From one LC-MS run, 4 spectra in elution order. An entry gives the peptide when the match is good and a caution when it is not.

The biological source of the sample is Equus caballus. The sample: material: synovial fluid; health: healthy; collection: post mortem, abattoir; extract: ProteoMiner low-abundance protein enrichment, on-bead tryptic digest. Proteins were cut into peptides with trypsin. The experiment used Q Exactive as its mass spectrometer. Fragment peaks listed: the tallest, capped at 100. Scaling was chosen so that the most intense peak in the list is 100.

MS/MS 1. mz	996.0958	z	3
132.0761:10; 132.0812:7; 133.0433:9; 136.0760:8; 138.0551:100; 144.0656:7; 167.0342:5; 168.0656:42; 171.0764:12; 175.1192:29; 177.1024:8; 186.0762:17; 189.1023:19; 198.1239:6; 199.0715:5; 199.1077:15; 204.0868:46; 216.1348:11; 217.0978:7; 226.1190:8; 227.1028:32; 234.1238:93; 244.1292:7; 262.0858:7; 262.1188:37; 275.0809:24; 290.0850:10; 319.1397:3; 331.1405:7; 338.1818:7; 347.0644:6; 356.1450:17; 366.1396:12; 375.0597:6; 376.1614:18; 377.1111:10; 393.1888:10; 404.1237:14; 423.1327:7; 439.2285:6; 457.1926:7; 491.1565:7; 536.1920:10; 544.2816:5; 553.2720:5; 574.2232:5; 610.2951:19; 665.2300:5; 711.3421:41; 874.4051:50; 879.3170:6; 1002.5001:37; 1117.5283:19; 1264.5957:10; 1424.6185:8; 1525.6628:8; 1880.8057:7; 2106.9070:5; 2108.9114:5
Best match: [Carbamidomethyl]-GFNC[Carbamidomethyl]ESKPEPEETC[Carbamidomethyl]FDKYTGNTYR (0.75)
Precursor neutral mass: 2985.266 Da
Fragment matches: 133.0433 C(cam) immonium; 136.0760 Y immonium; 175.1192 y1; 198.1239 int(SK-H2O); 199.1077 int(PE-CO); 216.1348 int(SK); 227.1028 int(PE); 234.1238 a2; 244.1292 int(DK); 262.0858 int(TC[Carbamidomethyl]); 262.1188 b2; 275.0809 int(NC[Carbamidomethyl]); 338.1818 y2; 356.1450 int(EPE); 376.1614 b3; 377.1111 int(C[Carbamidomethyl]ES); 404.1237 int(NC[Carbamidomethyl]E); 423.1327 int(C[Carbamidomethyl]FD); 439.2285 y3; 457.1926 int(PEET); 491.1565 int(NC[Carbamidomethyl]ES); 536.1920 b4; 553.2720 y4; 610.2951 y5; 665.2300 b5; 711.3421 y6; 874.4051 y7; 1002.5001 y8; 1117.5283 y9; 1264.5957 y10; 1424.6185 y11; 1525.6628 y12; 1880.8057 y15; 2106.9070 y17

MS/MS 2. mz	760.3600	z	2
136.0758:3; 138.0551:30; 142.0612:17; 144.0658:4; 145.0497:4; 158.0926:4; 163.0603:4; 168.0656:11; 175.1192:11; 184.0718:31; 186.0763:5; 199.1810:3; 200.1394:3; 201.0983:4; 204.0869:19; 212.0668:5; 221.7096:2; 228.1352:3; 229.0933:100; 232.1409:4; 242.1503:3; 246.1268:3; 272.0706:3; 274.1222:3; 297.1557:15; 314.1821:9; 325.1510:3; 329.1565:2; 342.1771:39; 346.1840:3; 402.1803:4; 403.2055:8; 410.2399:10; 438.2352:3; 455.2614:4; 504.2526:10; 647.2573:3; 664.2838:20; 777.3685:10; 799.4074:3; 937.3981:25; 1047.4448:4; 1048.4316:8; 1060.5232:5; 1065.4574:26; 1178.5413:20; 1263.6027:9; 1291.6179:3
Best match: [Carbamidomethyl]-GNLLQC[Carbamidomethyl]IC[Carbamidomethyl]TGNGR (0.65)
Precursor neutral mass: 1518.705 Da
Fragment matches: 158.0926 y1-NH3; 175.1192 y1; 200.1394 int(NL-CO); 201.0983 a2; 212.0668 b2-NH3; 228.1352 int(NL); 229.0933 b2; 232.1409 y2; 242.1503 int(LQ); 246.1268 int(C[Carbamidomethyl]I-CO); 274.1222 int(C[Carbamidomethyl]I); 314.1821 a3; 325.1510 b3-NH3; 329.1565 y3-NH3; 342.1771 b3; 346.1840 y3; 402.1803 int(LQC[Carbamidomethyl]); 403.2055 y4; 438.2352 b4-NH3; 455.2614 b4; 504.2526 y5; 647.2573 y6-NH3; 664.2838 y6; 777.3685 y7; 937.3981 y8; 1047.4448 y9-H2O; 1048.4316 y9-NH3; 1065.4574 y9; 1178.5413 y10; 1291.6179 y11

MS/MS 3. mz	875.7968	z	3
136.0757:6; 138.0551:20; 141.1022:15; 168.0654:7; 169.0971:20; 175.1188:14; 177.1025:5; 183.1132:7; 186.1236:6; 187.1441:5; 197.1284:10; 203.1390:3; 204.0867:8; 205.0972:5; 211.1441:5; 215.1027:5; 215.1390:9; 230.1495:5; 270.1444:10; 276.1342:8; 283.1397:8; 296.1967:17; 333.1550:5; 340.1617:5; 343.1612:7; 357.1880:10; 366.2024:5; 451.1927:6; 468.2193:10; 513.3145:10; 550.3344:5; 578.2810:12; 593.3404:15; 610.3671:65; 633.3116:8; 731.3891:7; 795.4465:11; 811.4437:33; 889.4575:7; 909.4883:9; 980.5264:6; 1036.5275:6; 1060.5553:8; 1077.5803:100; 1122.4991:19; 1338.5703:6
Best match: [Carbamidomethyl]-TKTETITGFQVDAVPANGQPPIQR (0.30) / TKTE[Carbamidomethyl]TITGFQVDAVPANGQPPIQR (0.05)
Precursor neutral mass: 2624.369 Da
Fragment matches, taking the likeliest candidate: 141.1022 int(PA-CO); 169.0971 int(PA); 175.1188 y1; 177.1025 int(GF-CO); 187.1441 int(TI-CO); 197.1284 int(VP); 205.0972 int(GF); 211.1441 int(PI); 215.1027 int(VD); 215.1390 int(TI); 230.1495 int(KT); 270.1444 b2-NH3; 276.1342 int(FQ); 283.1397 int(PAN); 333.1550 int(GFQ); 340.1617 int(PANG); 343.1612 int(QVD); 366.2024 b6^2; 468.2193 int(PANGQ); 513.3145 y4; 593.3404 y5-NH3; 610.3671 y5; 731.3891 b6; 795.4465 y7; 889.4575 b8; 909.4883 y8; 980.5264 y9; 1036.5275 b9; 1060.5553 y10-NH3; 1077.5803 y10

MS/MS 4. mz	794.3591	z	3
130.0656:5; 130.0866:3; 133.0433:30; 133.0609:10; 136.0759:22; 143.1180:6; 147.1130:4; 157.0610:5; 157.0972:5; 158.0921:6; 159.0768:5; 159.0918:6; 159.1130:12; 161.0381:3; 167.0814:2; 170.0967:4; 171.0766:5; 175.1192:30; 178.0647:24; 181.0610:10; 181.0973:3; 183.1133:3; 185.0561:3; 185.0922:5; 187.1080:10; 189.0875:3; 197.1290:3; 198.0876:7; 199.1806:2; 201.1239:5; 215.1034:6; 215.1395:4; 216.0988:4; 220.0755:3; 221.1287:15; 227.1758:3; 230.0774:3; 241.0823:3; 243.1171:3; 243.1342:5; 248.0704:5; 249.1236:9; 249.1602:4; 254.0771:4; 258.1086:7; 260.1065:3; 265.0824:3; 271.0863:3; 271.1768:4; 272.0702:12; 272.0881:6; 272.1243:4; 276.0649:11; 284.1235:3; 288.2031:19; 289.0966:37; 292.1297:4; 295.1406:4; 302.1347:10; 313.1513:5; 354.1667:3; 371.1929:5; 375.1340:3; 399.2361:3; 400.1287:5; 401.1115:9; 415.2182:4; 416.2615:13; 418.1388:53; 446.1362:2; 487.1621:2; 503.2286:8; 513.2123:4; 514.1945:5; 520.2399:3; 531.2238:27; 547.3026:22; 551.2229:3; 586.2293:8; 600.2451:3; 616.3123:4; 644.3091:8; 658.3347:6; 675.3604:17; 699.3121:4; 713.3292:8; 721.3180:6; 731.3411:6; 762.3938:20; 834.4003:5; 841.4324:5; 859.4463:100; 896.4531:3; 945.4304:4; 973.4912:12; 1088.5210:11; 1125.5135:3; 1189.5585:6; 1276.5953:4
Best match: C[Carbamidomethyl]QEILSVDC[Carbamidomethyl]STN[Deamidated]NPSQMQLR (0.95)
Intensity explained: 75%; Precursor neutral mass: 2380.055 Da
Fragment matches: 133.0433 a1; 157.0972 int(PS-CO); 158.0921 y1-NH3; 159.1130 int(SV-CO); 167.0814 int(PS-H2O); 171.0766 int(ST-H2O); 175.1192 y1; 183.1133 int(LS-H2O); 185.0922 int(PS); 187.1080 int(SV); 189.0875 int(ST); 198.0876 int(SQ-H2O); 199.1806 int(IL-CO); 201.1239 int(LS); 215.1034 int(VD); 215.1395 int(EI-CO); 216.0988 int(SQ); 220.0755 int(C[Carbamidomethyl]S-CO); 227.1758 int(IL); 230.0774 int(N[Deamidated]N); 243.1342 int(EI); 248.0704 int(C[Carbamidomethyl]S); 258.1086 int(QE); 260.1065 int(QM); 271.0863 b2-H2O; 271.1768 y2-NH3; 272.0702 b2-NH3; 276.0649 int(DC[Carbamidomethyl]); 284.1235 int(SVD-H2O); 288.2031 y2; 289.0966 b2; 295.1406 int(PSQ-H2O); 302.1347 int(SVD); 313.1513 int(PSQ); 371.1929 int(QEI); 375.1340 int(VDC[Carbamidomethyl]); 399.2361 y3-NH3; 400.1287 b3-H2O; 401.1115 b3-NH3; 415.2182 int(LSVD); 416.2615 y3; 418.1388 b3; 503.2286 a4; 513.2123 b4-H2O; 514.1945 b4-NH3; 531.2238 b4; 547.3026 y4; 616.3123 a5; 644.3091 b5; 658.3347 y5-NH3; 675.3604 y5; 713.3292 b6-H2O; 731.3411 b6; 762.3938 y6; 841.4324 y7-H2O; 859.4463 y7; 945.4304 b8; 973.4912 y8; 1088.5210 y9; 1189.5585 y10; 1276.5953 y11